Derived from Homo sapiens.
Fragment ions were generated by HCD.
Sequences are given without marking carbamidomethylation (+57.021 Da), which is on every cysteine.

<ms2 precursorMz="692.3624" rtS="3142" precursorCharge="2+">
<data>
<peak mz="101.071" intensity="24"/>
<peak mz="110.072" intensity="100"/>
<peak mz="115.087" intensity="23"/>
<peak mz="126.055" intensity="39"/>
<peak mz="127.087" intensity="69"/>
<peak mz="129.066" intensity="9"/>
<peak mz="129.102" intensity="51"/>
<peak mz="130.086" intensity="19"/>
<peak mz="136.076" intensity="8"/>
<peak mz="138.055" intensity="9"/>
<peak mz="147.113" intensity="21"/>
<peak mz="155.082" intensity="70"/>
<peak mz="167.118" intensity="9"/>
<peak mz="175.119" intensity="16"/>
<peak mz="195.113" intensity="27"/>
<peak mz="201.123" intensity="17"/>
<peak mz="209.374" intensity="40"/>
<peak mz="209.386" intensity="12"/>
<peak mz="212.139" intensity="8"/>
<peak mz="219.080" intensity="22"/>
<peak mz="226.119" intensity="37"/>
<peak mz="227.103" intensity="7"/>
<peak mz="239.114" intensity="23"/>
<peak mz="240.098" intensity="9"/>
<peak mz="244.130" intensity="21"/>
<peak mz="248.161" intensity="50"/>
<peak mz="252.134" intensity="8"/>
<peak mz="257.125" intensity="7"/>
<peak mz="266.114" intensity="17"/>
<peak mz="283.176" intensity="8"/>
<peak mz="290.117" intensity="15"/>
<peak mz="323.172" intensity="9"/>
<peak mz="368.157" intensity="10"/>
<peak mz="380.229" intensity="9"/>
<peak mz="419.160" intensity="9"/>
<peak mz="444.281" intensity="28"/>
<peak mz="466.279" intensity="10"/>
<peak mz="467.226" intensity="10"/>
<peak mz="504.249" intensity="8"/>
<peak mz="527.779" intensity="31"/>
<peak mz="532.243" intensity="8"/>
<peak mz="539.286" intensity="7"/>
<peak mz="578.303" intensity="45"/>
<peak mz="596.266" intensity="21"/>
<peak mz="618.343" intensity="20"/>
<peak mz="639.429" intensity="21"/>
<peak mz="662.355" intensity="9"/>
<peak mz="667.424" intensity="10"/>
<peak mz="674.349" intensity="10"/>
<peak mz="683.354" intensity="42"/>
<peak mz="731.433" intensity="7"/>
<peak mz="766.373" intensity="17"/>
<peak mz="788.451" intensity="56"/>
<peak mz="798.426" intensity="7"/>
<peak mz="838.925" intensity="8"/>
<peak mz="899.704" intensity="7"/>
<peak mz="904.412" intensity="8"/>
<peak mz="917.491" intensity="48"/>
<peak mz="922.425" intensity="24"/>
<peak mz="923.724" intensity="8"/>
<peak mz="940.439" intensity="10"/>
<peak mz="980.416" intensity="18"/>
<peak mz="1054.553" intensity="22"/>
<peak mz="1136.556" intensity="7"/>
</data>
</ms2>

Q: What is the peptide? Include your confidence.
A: EVTHQ(deam)GLSSPVTK
ID confidence: very high
Other candidates: none close

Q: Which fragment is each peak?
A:
- y1, 147.113
- y2, 248.161
- y4, 444.281
- y6, 618.343
- y7, 731.433
- y8, 788.451
- y9, 917.491
- y10, 1054.553
- y10^2+, 527.779
- y11^2+, 578.303
- b4, 467.226
- b5, 596.266
- b7, 766.373
- b9, 940.439
- b11, 1136.556
- y1-H2O, 129.102
- y1-NH3, 130.086
- b9-H2O, 922.425
- a2, 201.123
- prec-H2O^2+, 683.354
- internal TH, 239.114
- internal THQ(deam), 368.157
- immonium H, 110.072

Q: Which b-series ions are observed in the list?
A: b4, b5, b7, b9 and b11.

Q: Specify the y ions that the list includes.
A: y1, y2, y4, y6, y7, y8, y9, y10 and y11.

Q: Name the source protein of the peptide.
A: Immunoglobulin kappa constant (IGKC, P01834), residues 88 to 100; number of other genes with the same peptide: 1.